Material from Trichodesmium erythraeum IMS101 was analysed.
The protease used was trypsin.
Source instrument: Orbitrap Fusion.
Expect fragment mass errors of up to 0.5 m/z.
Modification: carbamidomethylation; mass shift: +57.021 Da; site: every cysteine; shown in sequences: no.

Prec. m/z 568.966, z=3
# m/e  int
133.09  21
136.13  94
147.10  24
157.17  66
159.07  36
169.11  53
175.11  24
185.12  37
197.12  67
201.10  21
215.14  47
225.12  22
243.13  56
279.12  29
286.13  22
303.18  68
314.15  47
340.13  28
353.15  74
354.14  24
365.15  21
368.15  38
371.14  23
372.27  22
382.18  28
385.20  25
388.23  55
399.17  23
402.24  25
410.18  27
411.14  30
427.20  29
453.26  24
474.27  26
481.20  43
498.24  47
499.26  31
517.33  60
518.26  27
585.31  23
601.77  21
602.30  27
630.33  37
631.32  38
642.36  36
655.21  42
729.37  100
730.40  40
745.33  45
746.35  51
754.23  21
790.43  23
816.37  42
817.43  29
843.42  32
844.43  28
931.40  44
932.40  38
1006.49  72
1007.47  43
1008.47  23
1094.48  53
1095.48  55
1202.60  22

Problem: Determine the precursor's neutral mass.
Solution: 1703.876 Da, calculated as (m/z − 1.00728) × 3.

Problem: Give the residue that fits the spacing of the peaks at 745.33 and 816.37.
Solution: The peaks are 71.04 apart, matching alanine (A) with residue mass 71.04.

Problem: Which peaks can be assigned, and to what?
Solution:
mz,ion
147.10,y1
159.07,y3++
388.23,y4
517.33,y5
630.33,y6
745.33,y7
816.37,y8
931.40,y9
1094.48,y10
185.12,b2
427.20,b5
498.24,b6
371.14,y4-NH3
410.18,b5-NH3
399.17,a5
481.20,b10++ or b6-NH3
136.13,Y immonium
518.26,y5 13C

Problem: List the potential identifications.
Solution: AIAGNAIYDADIEAGIK (confidence 99%)

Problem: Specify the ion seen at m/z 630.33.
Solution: The m/z 630.33 peak is y6, meaning the last 6 residues (IEAGIK), charge 1+.

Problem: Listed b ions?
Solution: b2, b5 and b6.

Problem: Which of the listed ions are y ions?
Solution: y1, y3, y4, y5, y6, y7, y8, y9 and y10.

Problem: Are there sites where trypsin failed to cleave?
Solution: None were missed.